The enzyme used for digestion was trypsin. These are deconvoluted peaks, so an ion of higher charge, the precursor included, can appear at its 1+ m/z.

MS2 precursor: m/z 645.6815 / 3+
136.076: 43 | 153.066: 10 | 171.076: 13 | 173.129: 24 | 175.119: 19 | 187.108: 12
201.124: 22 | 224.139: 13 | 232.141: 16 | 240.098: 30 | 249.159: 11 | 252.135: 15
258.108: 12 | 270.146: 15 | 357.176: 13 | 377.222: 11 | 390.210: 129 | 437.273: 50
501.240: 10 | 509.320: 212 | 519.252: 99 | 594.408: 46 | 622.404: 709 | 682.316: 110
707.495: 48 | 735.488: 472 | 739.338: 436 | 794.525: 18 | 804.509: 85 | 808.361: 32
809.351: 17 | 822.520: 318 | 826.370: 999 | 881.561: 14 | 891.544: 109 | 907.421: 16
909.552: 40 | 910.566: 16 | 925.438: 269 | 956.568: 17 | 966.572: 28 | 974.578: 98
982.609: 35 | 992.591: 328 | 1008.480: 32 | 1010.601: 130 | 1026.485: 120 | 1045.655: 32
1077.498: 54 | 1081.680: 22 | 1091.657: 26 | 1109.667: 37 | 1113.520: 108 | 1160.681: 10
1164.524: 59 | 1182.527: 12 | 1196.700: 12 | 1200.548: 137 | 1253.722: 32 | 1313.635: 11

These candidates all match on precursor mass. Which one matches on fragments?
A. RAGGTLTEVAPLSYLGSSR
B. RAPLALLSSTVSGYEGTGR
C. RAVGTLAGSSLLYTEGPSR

B
For the b and y ions, the match counts are 1 for A, 21 for B and 1 for C.

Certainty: 99%
Peak assignments:
m/z 136.076: immonium Y
m/z 173.129: int. LS-CO
m/z 175.119: y1
m/z 187.108: int. VS
m/z 201.124: int. LS
m/z 232.141: y2
m/z 390.210: y4
m/z 501.240: y5-H2O
m/z 509.320: b5
m/z 519.252: y5
m/z 594.408: a6
m/z 622.404: b6
m/z 682.316: y6
m/z 707.495: a7
m/z 735.488: b7
m/z 739.338: y7
m/z 794.525: a8
m/z 804.509: b8-H2O
m/z 808.361: y8-H2O
m/z 809.351: y8-NH3
m/z 822.520: b8
m/z 826.370: y8
m/z 881.561: a9
m/z 891.544: b9-H2O
m/z 907.421: y9-H2O
m/z 909.552: b9
m/z 925.438: y9
m/z 982.609: a10
m/z 992.591: b10-H2O
m/z 1008.480: y10-H2O
m/z 1010.601: b10
m/z 1026.485: y10
m/z 1081.680: a11
m/z 1091.657: b11-H2O
m/z 1109.667: b11
m/z 1113.520: y11
m/z 1196.700: b12
m/z 1200.548: y12
m/z 1253.722: b13
m/z 1313.635: y13